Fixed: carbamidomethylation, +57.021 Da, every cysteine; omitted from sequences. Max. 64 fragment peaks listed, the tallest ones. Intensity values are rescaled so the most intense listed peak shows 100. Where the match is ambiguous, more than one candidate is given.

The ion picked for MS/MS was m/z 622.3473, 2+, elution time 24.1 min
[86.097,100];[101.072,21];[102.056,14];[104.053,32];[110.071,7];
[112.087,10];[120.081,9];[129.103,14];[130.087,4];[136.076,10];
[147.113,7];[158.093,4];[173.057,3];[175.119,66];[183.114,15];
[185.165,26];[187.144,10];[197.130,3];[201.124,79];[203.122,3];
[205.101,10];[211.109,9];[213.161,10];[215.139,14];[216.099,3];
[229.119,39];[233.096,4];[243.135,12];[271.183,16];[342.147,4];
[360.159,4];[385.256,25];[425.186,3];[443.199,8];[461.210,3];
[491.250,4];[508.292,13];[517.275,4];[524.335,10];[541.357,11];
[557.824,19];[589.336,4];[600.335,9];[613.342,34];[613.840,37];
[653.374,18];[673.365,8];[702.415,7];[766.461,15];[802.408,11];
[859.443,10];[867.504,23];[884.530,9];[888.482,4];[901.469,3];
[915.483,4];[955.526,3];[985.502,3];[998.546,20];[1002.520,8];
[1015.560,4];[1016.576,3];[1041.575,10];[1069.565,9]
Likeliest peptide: EVMTLERPLR (secure)
Mods: none | Molecular formula: C53H94N16O16S | Monoisotopic mass: 1242.6754 Da | Precursor error: +3.7 ppm | Intensity explained: 75% | Bond coverage: 7 of 9 | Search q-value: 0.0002 | Protein: Phospholipid scramblase 1 (Plscr1, Q9JJ00) | Position in protein: 180-189 | Protein's organism: Mus musculus
Interpreted peaks:
[86.097,100] imm(L/I);[101.072,21] ?;[102.056,14] a1;[104.053,32] imm(M);[110.071,7] ?;
[112.087,10] imm(R-NH3);[120.081,9] ?;[129.103,14] ?;[130.087,4] ?;[136.076,10] ?;
[147.113,7] ?;[158.093,4] y1-NH3;[173.057,3] ?;[175.119,66] y1;[183.114,15] ?;
[185.165,26] ?;[187.144,10] TL-CO internal;[197.130,3] TL-H2O internal;[201.124,79] a2;[203.122,3] ?;
[205.101,10] MT-CO internal;[211.109,9] b2-H2O;[213.161,10] ?;[215.139,14] TL internal;[216.099,3] ?;
[229.119,39] b2;[233.096,4] MT internal;[243.135,12] LE internal;[271.183,16] ?;[342.147,4] b3-H2O;
[360.159,4] b3;[385.256,25] y3;[425.186,3] ?;[443.199,8] b4-H2O;[461.210,3] b4;
[491.250,4] ?;[508.292,13] y8(2+);[517.275,4] ?;[524.335,10] y4-NH3;[541.357,11] y4;
[557.824,19] y9(2+);[589.336,4] ?;[600.335,9] ?;[613.342,34] precursor-H2O(2+);[613.840,37] precursor-NH3(2+);
[653.374,18] y5-NH3;[673.365,8] ?;[702.415,7] ?;[766.461,15] y6-NH3;[802.408,11] ?;
[859.443,10] b7;[867.504,23] y7-NH3;[884.530,9] y7;[888.482,4] ?;[901.469,3] ?;
[915.483,4] ?;[955.526,3] ?;[985.502,3] ?;[998.546,20] y8-NH3;[1002.520,8] ?;
[1015.560,4] ?;[1016.576,3] ?;[1041.575,10] a9;[1069.565,9] b9

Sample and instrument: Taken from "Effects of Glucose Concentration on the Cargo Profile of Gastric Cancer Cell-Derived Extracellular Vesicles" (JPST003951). The sample comes from Mus musculus. Experimental condition: strain: GAN-KP gastric cancer cells; material: extracellular vesicles from conditioned medium. The protein sample was treated with trypsin for digestion. The measurements were made on Q Exactive.